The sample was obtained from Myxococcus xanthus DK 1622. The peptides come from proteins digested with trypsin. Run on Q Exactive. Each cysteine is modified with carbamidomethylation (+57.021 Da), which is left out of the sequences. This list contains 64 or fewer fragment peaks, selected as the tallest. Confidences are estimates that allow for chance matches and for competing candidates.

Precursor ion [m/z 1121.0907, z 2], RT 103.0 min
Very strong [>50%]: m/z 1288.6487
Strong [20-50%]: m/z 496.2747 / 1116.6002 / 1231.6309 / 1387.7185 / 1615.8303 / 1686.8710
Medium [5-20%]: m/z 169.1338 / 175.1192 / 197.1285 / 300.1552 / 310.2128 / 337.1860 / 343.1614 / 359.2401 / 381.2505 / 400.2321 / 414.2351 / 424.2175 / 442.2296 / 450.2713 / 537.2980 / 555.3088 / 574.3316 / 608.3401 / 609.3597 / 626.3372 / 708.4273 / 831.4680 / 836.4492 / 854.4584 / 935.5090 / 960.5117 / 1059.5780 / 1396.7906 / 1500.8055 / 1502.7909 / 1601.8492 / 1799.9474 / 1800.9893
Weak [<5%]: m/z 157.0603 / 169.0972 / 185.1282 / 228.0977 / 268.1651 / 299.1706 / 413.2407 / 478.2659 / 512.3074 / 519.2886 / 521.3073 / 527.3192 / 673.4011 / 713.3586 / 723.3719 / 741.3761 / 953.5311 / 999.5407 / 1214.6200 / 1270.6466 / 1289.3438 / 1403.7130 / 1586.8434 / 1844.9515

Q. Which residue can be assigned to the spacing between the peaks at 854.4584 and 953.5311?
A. It works out to 99.0727, which fits valine (V) (residue mass 99.0684).

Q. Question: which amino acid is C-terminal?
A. Arginine (R)

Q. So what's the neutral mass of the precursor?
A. 2240.167 Da, the result of (m/z minus 1.00728) times 2.

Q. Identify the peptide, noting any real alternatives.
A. {"SSAPVLADLVGDGVESAVSQALR": "99%"}

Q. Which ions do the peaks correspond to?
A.
y1 175.1192
y3 359.2401
y5 574.3316
y6 673.4011
y8 831.4680
y9 960.5117
y10 1059.5780
y11 1116.6002
y12 1231.6309
y13 1288.6487
y14 1387.7185
y15 1500.8055
y16 1615.8303
y17 1686.8710
y18 1799.9474
b4 343.1614
b5 442.2296
b6 555.3088
b8 741.3761
b9 854.4584
b10 953.5311
y13-H2O 1270.6466
b2-H2O 157.0603
b3-H2O 228.0977
b5-H2O 424.2175
b6-H2O 537.2980
b7-H2O 608.3401
b8-H2O 723.3719
b9-H2O 836.4492
a5 414.2351
a6 527.3192
int(AP) 169.0972
int(PV-CO) 169.1338
int(LA) 185.1282
int(PV) 197.1285
int(APV) 268.1651
int(LAD) 300.1552
int(PVL) 310.2128
int(APVL) 381.2505
int(LADL) 413.2407
int(PVLAD) 496.2747
int(PVLADL) 609.3597

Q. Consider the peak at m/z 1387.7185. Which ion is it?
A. The peak at m/z 1387.7185 belongs to y14, i.e. the last 14 residues (VGDGVESAVSQALR), charge 1+.

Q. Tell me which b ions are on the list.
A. b4, b5, b6, b8, b9 and b10.

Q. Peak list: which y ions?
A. y1, y3, y5, y6, y8, y9, y10, y11, y12, y13, y14, y15, y16, y17 and y18.

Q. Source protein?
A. Glycine dehydrogenase (decarboxylating) (gcvP, Q1D7X2), residues 449 to 471.